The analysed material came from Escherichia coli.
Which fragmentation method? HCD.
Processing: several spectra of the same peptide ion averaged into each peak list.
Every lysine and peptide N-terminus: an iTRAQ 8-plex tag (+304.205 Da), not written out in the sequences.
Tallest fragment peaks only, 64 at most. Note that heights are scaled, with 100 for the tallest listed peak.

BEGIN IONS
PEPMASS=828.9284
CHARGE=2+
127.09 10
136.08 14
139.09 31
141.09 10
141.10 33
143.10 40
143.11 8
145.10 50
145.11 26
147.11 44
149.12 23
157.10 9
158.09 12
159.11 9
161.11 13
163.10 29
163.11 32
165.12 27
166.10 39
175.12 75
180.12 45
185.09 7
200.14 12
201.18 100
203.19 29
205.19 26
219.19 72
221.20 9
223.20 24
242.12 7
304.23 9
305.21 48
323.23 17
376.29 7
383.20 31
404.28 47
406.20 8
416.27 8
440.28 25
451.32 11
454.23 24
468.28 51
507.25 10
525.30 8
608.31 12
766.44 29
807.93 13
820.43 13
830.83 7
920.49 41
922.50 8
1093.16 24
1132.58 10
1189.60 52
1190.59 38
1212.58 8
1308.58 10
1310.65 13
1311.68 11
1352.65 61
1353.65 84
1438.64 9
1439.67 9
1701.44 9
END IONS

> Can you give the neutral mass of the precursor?
1655.842 Da [(m/z − 1.00728) × 2].

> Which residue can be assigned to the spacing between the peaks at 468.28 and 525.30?
They sit 57.02 apart, and that matches glycine (G) (residue mass 57.02).

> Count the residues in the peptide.
Residue count: 13.

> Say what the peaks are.
175.12: y1; 406.20: y4; 507.25: y5; 608.31: y6; 920.49: y9; 1132.58: y11; 1189.60: y12; 468.28: b1; 525.30: b2; 158.09: y1-NH3; 440.28: a1; 820.43: p-NH3++; 136.08: immonium Y; 305.21: intact tag; 1190.59: y12 M+1

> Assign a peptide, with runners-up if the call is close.
  YGPDAIQTTGSSR - 0.99

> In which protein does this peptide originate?
Formate dehydrogenase H (fdhF, P07658), residues 98 to 110.

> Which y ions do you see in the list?
y1, y4, y5, y6, y9, y11 and y12.

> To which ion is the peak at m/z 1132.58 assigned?
m/z 1132.58, ion y11, the last 11 residues (PDAIQTTGSSR), charge 1+.